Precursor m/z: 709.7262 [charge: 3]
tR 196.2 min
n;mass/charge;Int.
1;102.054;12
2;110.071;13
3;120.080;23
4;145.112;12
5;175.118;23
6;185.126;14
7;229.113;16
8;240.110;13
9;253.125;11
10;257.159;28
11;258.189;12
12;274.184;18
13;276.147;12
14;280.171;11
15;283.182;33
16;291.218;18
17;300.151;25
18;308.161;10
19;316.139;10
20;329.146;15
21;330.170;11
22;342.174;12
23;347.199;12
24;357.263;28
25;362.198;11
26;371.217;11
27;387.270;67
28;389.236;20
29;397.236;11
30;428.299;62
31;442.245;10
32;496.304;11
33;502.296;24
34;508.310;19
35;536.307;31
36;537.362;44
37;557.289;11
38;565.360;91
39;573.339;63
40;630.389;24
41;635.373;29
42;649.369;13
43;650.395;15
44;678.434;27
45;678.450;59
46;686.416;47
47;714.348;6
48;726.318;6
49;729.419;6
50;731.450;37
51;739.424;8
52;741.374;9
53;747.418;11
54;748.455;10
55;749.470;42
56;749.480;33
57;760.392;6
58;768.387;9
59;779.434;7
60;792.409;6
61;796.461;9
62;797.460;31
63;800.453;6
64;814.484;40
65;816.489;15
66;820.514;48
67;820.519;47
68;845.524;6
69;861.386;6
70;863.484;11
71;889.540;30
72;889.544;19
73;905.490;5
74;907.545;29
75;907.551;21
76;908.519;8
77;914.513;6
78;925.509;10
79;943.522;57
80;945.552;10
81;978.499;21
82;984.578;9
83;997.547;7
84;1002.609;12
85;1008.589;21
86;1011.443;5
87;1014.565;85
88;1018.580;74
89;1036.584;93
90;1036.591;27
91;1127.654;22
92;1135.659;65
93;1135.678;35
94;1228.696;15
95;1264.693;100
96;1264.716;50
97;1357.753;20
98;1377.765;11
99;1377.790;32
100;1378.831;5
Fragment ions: y12 at 1264.693, y7 at 731.450, b3 at 536.307, b4 at 635.373, y6 at 630.389, y1 at 175.118, imm(F) at 120.080, b7 at 978.499, b2 at 389.236, a3 at 508.310, y3 at 347.199, y10 at 1002.609, b1 at 276.147, b2-H2O at 371.217, b6 at 863.484, b5 at 748.455, y10-H2O at 984.578
Top hit: [iTRAQ4plex]-MLFVLDDFGTLTGLITAR (prob. 0.99)
Precursor error: +0.0 ppm | Explained intensity: 17% | Protein match: CBS domain-containing protein (DN052_15490, A0A2W1KKT3) | Organism: Acidithiobacillus ferrooxidans

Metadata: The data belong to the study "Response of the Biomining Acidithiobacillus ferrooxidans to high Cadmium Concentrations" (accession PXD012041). The sample material stems from Acidithiobacillus ferrooxidans ATCC 53993. Sample details: strain: ATCC 53993; material: cells; itraq mix: control (114), adapted to 100 mM CdSO4 (115), 60 min shock in 75 mM CdSO4 (116). Proteins were digested with trypsin. The peptides were measured on TripleTOF 5600.